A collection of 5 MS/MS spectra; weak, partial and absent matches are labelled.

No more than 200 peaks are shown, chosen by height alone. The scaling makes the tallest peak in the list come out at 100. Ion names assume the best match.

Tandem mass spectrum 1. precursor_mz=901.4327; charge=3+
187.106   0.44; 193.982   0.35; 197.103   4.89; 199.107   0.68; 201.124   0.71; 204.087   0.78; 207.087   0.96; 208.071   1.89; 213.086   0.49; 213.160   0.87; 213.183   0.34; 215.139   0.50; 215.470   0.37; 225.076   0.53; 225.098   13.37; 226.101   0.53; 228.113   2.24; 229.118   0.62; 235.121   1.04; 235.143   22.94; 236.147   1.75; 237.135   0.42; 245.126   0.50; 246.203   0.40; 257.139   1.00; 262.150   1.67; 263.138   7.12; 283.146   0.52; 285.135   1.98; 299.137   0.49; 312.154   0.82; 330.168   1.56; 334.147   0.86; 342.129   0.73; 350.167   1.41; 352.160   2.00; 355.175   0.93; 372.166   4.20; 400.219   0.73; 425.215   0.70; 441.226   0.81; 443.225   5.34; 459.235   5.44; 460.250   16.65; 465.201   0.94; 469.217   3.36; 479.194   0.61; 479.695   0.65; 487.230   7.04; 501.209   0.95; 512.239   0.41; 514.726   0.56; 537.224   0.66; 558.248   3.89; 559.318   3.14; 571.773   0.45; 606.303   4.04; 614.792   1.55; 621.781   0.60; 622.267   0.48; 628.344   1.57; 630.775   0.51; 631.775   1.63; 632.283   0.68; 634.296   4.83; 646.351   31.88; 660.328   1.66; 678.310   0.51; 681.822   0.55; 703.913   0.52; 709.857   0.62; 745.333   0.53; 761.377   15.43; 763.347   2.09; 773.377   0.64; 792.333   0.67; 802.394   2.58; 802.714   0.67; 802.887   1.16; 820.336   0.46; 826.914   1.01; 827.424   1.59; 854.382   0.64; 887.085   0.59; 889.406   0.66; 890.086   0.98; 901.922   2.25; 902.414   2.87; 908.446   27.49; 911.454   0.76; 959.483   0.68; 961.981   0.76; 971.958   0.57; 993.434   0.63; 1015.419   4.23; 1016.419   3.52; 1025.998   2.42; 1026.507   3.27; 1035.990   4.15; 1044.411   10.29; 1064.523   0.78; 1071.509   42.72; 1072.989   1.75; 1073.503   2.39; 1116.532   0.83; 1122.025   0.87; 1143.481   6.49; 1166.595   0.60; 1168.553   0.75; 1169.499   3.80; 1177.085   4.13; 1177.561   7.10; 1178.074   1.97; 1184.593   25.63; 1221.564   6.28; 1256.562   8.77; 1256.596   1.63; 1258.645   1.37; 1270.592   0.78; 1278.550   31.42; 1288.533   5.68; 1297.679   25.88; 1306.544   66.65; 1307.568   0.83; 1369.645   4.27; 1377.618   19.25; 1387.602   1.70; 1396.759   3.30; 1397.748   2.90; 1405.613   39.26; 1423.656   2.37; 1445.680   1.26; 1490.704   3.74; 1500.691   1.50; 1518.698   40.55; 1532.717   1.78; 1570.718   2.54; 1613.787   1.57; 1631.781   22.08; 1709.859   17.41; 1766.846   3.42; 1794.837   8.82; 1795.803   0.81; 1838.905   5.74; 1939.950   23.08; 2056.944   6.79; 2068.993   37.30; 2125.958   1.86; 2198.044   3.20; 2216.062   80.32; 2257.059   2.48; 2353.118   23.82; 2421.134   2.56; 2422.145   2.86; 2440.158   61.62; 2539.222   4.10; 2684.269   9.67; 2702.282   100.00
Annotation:
| m/z | ion |
|---|---|
| 262.150 | y_2 +SR |
| 460.250 | y_4 +PT |
| 559.318 | y_5 +V |
| 646.351 | y_6 +S |
| 761.377 | y_7 +D |
| 908.446 | y_8 +F |
| 1071.509 | y_9 +Y |
| 1184.593 | y_10 +L |
| 1297.679 | y_11 +L |
| 1838.905 | y_16 |
| 1939.950 | y_17 +T |
| 2068.993 | y_18 +E |
| 2216.062 | y_19 +F |
| 2353.118 | y_20 +H |
| 2440.158 | y_21 +S |
| 2539.222 | y_22 +V |
| 263.138 | b_2 +YV |
| 350.167 | b_3 +S |
| 487.230 | b_4 +H |
| 634.296 | b_5 +F |
| 763.347 | b_6 +E |
| 1015.419 | b_8 +TE(na) |
| 1306.544 | b_11 +GPH |
| 1405.613 | b_12 +V |
| 1518.698 | b_13 +L |
| 1631.781 | b_14 +L |
| 1794.837 | b_15 +Y |
| 2056.944 | b_17 +FD |
| 1122.025 | b_19++ +SV |
| 443.225 | y_4-NH3 |
| 628.344 | y_6-H2O |
| 1025.998 | y_18-H2O++ |
| 2198.044 | y_19-H2O |
| 1168.553 | y_20-NH3++ |
| 245.126 | b_2-H2O |
| 469.217 | b_4-H2O |
| 745.333 | b_6-H2O |
| 1288.533 | b_11-H2O |
| 1387.602 | b_12-H2O |
| 1500.691 | b_13-H2O |
| 2125.958 | b_18-H2O |
| 235.143 | a_2 |
| 459.235 | a_4 |
| 606.303 | a_5 |
| 1278.550 | a_11 |
| 1377.618 | a_12 |
| 1490.704 | a_13 |
| 1766.846 | a_15 |
| 2702.282 | precursor |
| 187.106 | int(VS) |
| 197.103 | int(SH-CO) |
| 199.107 | int(PT) |
| 207.087 | int(SH-H2O) |
| 213.160 | int(VL) |
| 225.098 | int(SH) |
| 235.121 | int(PH) |
| 237.135 | int(HV) |
| 257.139 | int(HF-CO) |
| 285.135 | int(HF) |
| 372.166 | int(SHF) |
| 501.209 | int(SHFE) |
| 226.101 | int(SH) isotope |
| 236.147 | a_2 isotope |
| 1016.419 | b_8 isotope |
| 1026.507 | y_18-H2O++ isotope |
ID: YVSHFETEGPHVLLYFDSVPTSR and a sodium ion in place of a proton (+21.982 Da), position not fixed by the fragments
Probability correct: 90%
Also possible: none

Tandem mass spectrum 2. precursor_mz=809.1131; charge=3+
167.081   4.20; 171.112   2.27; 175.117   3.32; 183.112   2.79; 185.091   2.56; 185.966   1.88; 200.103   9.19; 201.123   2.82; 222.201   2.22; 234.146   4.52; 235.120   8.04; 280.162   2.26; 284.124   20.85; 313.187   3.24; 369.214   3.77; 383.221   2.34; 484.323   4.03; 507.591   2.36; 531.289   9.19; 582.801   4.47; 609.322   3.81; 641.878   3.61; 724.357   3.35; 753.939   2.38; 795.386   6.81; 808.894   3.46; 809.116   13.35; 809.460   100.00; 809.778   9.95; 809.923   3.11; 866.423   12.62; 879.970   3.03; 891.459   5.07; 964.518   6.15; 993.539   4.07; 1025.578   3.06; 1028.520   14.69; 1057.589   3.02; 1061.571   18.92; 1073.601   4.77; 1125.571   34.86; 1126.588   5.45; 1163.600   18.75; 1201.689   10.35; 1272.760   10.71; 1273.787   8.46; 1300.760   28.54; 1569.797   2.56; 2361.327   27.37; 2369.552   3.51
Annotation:
| m/z | ion |
|---|---|
| 175.117 | y_1 +R |
| 891.459 | y_7 |
| 1028.520 | y_8 +H |
| 1125.571 | y_9 +P |
| 879.970 | y_15++ |
| 200.103 | b_3 +AGA |
| 313.187 | b_4 +L |
| 1073.601 | b_11 |
| 1201.689 | b_12 +K |
| 1300.760 | b_13 +V |
| 484.323 | y_4-CH4SO |
| 964.518 | y_8-CH4SO |
| 1061.571 | y_9-CH4SO |
| 641.878 | b_13-H2O++ |
| 1272.760 | a_13 |
| 809.116 | precursor+++ |
ID: AGALQLLLVGDKVPHDLDM(ox)LLR with a sodium ion in place of a proton (+21.982 Da); the site is not settled
Probability correct: 40%
Also possible: none

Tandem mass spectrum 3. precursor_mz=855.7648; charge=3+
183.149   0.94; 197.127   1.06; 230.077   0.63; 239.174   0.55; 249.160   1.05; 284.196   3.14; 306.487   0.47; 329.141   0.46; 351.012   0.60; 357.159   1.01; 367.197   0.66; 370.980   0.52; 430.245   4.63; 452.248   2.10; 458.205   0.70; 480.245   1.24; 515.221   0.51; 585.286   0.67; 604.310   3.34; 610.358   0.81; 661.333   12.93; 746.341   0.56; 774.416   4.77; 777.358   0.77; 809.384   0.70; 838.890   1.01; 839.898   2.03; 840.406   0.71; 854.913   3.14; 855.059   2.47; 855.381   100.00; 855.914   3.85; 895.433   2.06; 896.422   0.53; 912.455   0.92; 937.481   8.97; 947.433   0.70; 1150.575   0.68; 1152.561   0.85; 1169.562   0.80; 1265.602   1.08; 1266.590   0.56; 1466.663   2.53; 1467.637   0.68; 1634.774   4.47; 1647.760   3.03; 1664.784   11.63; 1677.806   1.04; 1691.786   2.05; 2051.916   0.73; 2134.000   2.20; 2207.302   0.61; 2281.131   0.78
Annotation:
| m/z | ion |
|---|---|
| 604.310 | y_5 |
| 661.333 | y_6 +G |
| 774.416 | y_7 +I |
| 937.481 | y_8 +Y |
| 1150.575 | y_10 +NV |
| 1265.602 | y_11 +D |
| 610.358 | b_6 |
| 480.245 | b_5-NH3 |
| 284.196 | int(ILG) |
| 458.205 | int(PSC(cam)L) |
ID: QTGPILGNM(ox)WAIDNVYIGPSC(cam)LK with an M+2 precursor
Probability correct: 65%
Also possible: QTGPILGNMW(ox)AIDNVYIGPSC(cam)LK with an M+2 precursor, 20%
Too few site-determining ions to place the modification firmly.
From protein: Reelin (RELN, P78509)
Species: Homo sapiens

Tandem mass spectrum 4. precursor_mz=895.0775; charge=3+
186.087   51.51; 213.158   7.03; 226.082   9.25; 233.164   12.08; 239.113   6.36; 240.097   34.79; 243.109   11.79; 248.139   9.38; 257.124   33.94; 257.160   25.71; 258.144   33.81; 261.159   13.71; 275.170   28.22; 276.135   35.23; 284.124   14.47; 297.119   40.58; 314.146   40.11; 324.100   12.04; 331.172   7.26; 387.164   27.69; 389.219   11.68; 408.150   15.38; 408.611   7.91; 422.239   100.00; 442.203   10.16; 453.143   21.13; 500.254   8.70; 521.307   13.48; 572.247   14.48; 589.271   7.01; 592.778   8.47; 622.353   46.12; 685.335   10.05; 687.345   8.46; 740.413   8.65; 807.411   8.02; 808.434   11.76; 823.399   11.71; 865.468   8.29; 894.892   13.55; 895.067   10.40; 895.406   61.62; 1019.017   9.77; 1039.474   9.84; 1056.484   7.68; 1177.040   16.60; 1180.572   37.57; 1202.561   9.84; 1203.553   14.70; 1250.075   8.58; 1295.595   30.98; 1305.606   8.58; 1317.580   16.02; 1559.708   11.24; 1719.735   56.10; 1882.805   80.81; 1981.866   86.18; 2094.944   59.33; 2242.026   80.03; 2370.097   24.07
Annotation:
| m/z | ion |
|---|---|
| 275.170 | y_2 +QK |
| 422.239 | y_3 +F |
| 521.307 | y_4 +V |
| 261.159 | y_4++ |
| 622.353 | y_5 +T |
| 808.434 | y_6 +W |
| 1180.572 | y_11 |
| 1295.595 | y_12 +D |
| 1559.708 | y_14 +E(na)I |
| 1719.735 | y_15 +C(cam) |
| 1882.805 | y_16 +Y |
| 1981.866 | y_17 +V |
| 2094.944 | y_18 +L |
| 2242.026 | y_19 +F |
| 2370.097 | y_20 +Q |
| 186.087 | b_2 +AN |
| 314.146 | b_3 +Q |
| 442.203 | b_4 +Q |
| 589.271 | b_5 +F |
| 257.160 | y_2-H2O |
| 258.144 | y_2-NH3 |
| 1039.474 | y_18-NH3++ |
| 1177.040 | y_20-NH3++ |
| 297.119 | b_3-NH3 |
| 572.247 | b_5-NH3 |
| 685.335 | b_6-NH3 |
| 213.158 | int(LV) |
| 243.109 | int(NQ) |
| 248.139 | int(QF-CO) |
| 257.124 | int(QQ) |
| 276.135 | int(QF) |
| 324.100 | int(YC(cam)) |
| 389.219 | int(QFL) |
ID: ANQQFLVYC(cam)EIDGSGNGWTVFQK with a sodium ion in place of a proton (+21.982 Da) (unlocalised)
Probability correct: 90%
Also possible: none
From protein: Fibrinogen gamma chain (FGG, P02679)
Species: Homo sapiens

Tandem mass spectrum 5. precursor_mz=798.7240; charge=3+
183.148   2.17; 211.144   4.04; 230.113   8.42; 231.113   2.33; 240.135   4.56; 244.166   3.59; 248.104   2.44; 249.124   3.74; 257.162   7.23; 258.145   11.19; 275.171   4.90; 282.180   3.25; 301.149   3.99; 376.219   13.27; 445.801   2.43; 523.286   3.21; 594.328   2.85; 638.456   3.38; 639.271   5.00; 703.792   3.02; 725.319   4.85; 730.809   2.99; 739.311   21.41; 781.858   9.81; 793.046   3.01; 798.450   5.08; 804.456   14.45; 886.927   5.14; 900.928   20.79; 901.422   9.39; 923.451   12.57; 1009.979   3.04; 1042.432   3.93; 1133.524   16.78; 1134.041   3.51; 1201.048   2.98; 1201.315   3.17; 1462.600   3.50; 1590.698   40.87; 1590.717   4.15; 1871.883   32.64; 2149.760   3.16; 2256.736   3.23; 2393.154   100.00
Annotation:
| m/z | ion |
|---|---|
| 275.171 | y_2 +QK |
| 376.219 | y_3 +T |
| 523.286 | y_4 +F |
| 594.328 | y_5 +A |
| 804.456 | y_7 +PL |
| 923.451 | y_16++ |
| 1133.524 | y_20++ |
| 301.149 | b_3 +KGD |
| 639.271 | b_11++ |
| 703.792 | b_12++ +E |
| 739.311 | b_13++ +A |
| 1590.698 | b_14 +L |
| 900.928 | b_16++ +PL |
| 1871.883 | b_17 +A |
| 1009.979 | b_18++ +F |
| 257.162 | y_2-H2O |
| 258.145 | y_2-NH3 |
| 793.046 | precursor-NH3+++ |
| 183.148 | int(LP-CO) |
| 211.144 | int(LP) |
| 230.113 | int(TQ) |
| 231.113 | int(TF-H2O) |
| 249.124 | int(TF) |
| 282.180 | int(ALP) |
| 901.422 | b_16++ isotope |
ID: KGDTFSC(cam)MVGH(cam)EALPLAFTQK
Probability correct: 45%
Also possible: KGDTFSC(cam)M(cam)VGHEALPLAFTQK, 25%
Too few site-determining ions to place the modification firmly.

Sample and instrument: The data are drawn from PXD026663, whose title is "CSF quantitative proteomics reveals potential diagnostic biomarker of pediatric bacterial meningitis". The sample comes from Homo sapiens. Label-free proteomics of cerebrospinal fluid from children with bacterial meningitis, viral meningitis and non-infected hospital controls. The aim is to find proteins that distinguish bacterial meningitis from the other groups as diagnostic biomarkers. Digestion: trypsin. What were the spectra measured on? Q Exactive. Peaks come from MaxQuant's processed lists, in which most multiply charged fragments are given as 1+.